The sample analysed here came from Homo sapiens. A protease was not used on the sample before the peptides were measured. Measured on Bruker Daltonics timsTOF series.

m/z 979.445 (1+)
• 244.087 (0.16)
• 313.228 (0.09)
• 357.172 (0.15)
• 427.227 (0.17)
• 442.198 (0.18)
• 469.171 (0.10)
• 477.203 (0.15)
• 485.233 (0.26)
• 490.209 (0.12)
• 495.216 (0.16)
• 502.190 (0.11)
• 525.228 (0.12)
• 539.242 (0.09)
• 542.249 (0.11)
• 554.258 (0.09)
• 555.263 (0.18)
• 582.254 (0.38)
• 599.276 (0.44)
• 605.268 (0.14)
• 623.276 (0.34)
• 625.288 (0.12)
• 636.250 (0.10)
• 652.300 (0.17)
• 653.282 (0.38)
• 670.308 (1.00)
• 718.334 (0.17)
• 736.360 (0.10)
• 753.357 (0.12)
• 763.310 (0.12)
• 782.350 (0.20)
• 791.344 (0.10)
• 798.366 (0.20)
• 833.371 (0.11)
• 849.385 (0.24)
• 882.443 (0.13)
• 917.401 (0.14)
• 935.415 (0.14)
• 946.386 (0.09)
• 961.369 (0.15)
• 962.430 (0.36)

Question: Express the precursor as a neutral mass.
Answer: It comes to 978.438 Da, via (m/z − 1.00728) × 1.

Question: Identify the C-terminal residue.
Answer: The residue is tyrosine (Y).

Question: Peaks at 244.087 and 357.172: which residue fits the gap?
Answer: With a residue mass of 113.084, leucine or isoleucine (L/I) matches the gap of 113.085.

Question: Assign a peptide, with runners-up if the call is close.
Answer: DQIQNAQY
Probability: 99%
Alternatives: none in contention

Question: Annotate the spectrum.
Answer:
ion	m/z
y4	495.216
y5	623.276
y6	736.360
b2	244.087
b3	357.172
b4	485.233
b5	599.276
b6	670.308
b7	798.366
y4-18	477.203
b5-17	582.254
b6-18	652.300
b6-17	653.282
parent-17	962.430
IQNA internal	427.227
QNAQ internal	442.198

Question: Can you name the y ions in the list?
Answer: y4, y5 and y6.